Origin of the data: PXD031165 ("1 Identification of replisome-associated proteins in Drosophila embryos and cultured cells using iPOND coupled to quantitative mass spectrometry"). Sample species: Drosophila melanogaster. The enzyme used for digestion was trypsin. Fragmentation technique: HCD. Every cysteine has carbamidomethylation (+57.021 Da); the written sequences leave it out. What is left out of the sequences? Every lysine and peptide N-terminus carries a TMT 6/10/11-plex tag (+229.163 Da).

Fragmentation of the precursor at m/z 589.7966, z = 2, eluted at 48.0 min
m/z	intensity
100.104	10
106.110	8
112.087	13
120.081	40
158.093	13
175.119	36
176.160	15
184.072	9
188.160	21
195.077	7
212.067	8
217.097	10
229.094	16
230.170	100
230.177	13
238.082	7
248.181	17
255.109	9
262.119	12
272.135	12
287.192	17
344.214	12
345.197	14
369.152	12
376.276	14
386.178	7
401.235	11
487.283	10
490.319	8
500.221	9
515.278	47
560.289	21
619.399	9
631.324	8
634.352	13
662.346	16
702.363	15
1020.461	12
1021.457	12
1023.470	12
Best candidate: GGGNFNNNR, probability 99%
Calculated monoisotopic mass: 1177.5791 Da
Explained intensity: 57%
Neutral mass: 1177.579 Da
Peak annotations:
100.104	10	n/a
106.110	8	n/a
112.087	13	R-NH3 immonium
120.081	40	F immonium
158.093	13	y(1)-NH3
175.119	36	y(1)
176.160	15	n/a
184.072	9	n/a
188.160	21	n/a
195.077	7	n/a
212.067	8	n/a
217.097	10	n/a
229.094	16	int. GGN
230.170	100	tag ion
230.177	13	n/a
238.082	7	n/a
248.181	17	n/a
255.109	9	n/a
262.119	12	n/a
272.135	12	y(2)-NH3
287.192	17	b(1)
344.214	12	b(2)
345.197	14	n/a
369.152	12	n/a
376.276	14	n/a
386.178	7	y(3)-NH3
401.235	11	b(3)
487.283	10	a(4)
490.319	8	n/a
500.221	9	y(4)-NH3
515.278	47	b(4)
560.289	21	n/a
619.399	9	n/a
631.324	8	n/a
634.352	13	a(5)
662.346	16	b(5)
702.363	15	n/a
1020.461	12	n/a
1021.457	12	n/a
1023.470	12	n/a